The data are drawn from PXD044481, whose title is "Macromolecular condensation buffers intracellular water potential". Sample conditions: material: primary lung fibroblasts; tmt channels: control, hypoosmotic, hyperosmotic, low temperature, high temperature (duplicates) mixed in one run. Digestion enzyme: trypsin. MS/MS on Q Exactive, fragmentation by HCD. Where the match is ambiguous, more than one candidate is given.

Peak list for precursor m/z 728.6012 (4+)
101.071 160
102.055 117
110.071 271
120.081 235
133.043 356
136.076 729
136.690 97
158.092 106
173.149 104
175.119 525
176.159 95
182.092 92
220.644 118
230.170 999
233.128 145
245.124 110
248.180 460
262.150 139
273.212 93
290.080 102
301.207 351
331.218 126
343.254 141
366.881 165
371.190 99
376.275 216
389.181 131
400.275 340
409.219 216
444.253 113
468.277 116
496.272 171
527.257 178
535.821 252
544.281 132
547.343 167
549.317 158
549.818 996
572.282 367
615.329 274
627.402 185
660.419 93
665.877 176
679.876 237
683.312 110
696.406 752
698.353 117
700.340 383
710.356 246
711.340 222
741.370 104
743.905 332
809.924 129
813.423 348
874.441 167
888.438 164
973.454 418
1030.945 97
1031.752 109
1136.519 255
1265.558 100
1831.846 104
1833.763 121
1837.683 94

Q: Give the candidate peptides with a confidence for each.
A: (+229.16)-THSGEK(+229.16)PYQC(+57.02)EYC(+57.02)LQYFSR
Chance of being right: 0.99
Alternatives: -

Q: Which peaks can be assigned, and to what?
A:
- immonium Q, 101.071
- immonium E, 102.055
- immonium H, 110.071
- immonium F, 120.081
- immonium C(cam), 133.043
- immonium Y, 136.076
- y1-NH3, 158.092
- y1, 175.119
- intact tag, 230.170
- y2-NH3, 245.124
- y2, 262.150
- int C(+57.02)E, 290.080
- b1, 331.218
- b6+++, 366.881
- b5++, 371.190
- int PYQ, 389.181
- y3, 409.219
- b2, 468.277
- b9+++, 496.272
- b6++, 549.818
- y4, 572.282
- b8++, 679.876
- y5-NH3, 683.312
- y5, 700.340
- b5, 741.370
- b9++, 743.905
- y6, 813.423
- b11++, 888.438
- y7, 973.454
- y8, 1136.519
- y9, 1265.558

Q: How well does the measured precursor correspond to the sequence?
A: Referenced to the computed m/z of 728.6031, the error is -2.7 ppm.

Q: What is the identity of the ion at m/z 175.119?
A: Peak at m/z 175.119, assigned y1: the last residue (R), charge 1+.

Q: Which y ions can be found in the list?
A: y1, y2, y3, y4, y5, y6, y7, y8 and y9.

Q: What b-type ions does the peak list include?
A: b1, b2, b5, b6, b8, b9 and b11.